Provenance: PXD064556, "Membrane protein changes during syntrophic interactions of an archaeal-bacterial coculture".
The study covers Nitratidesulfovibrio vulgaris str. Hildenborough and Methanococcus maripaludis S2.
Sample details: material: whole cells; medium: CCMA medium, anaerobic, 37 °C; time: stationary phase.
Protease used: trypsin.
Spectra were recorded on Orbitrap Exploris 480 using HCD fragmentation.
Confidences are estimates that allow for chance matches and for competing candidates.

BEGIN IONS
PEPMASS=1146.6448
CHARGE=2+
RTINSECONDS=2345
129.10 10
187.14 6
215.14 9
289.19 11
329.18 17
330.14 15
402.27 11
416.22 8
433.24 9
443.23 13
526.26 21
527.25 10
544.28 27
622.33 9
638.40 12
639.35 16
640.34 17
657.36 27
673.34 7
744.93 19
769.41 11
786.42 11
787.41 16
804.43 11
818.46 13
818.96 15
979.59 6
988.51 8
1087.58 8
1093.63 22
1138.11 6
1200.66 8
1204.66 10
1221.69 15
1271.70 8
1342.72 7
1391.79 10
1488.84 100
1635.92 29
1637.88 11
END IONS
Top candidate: TLNSQIFPGIQGGPLMHVIAAK 90%
Monoisotopic mass: 2291.2460 Da
Precursor mass error: +12.7 ppm
Backbone bonds with an ion: 13 of 21
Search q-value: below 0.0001
Fragment matches:
289.19: y3
402.27: y4
638.40: y6
979.59: y9
1093.63: y11
1221.69: y12
1391.79: y14
1488.84: y15
744.93: y15²⁺
1635.92: y16
818.46: y16²⁺
215.14: b2
329.18: b3
416.22: b4
544.28: b5
657.36: b6
804.43: b7
129.10: y1-H2O
1204.66: y12-NH3
526.26: b5-H2O
527.25: b5-NH3
639.35: b6-H2O
640.34: b6-NH3
786.42: b7-H2O
787.41: b7-NH3
187.14: a2
330.14: int NSQ
443.23: int LNSQ
818.96: y16²⁺ M+1